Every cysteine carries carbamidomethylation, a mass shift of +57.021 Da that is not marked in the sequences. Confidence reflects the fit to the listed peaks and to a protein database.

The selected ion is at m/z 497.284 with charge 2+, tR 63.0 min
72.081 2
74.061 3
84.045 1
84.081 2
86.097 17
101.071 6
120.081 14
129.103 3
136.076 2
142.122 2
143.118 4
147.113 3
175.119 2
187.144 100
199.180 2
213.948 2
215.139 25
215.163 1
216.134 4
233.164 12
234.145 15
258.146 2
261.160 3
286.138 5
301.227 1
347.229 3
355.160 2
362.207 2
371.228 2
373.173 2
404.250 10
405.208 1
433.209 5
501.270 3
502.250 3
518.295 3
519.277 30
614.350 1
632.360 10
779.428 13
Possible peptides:
1) TLFIN(+0.98)GISK	near certain, 99%
Molecular formula: C46H76N10O14
Explained intensity: 90%
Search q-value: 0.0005
Precursor neutral mass: 992.553 Da
Stretches of unproven order: T1-L2
Peaks accounted for:
- 74.061: a1
- 84.081: immonium K-NH3
- 86.097: immonium L/I
- 120.081: immonium F
- 129.103: y1-H2O
- 147.113: y1
- 187.144: a2
- 215.139: b2
- 216.134: y2-H2O
- 233.164: int(LF-CO)
- 234.145: y2
- 258.146: int(GIS)
- 261.160: int(LF)
- 286.138: int(IN(+0.98)G)
- 347.229: y3
- 362.207: b3
- 373.173: int(N(+0.98)GIS)
- 404.250: y4
- 433.209: int(FIN(+0.98)G)
- 501.270: y5-H2O
- 502.250: y5-NH3
- 519.277: y5
- 614.350: y6-H2O
- 632.360: y6
- 779.428: y7

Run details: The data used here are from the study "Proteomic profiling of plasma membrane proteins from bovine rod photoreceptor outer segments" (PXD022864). Species in the dataset: Bos taurus and Mus musculus. Experimental condition: material: retina serial section; section number: 2. Proteins were cut into peptides with trypsin. Recorded with HCD fragmentation (instrument: Q Exactive HF).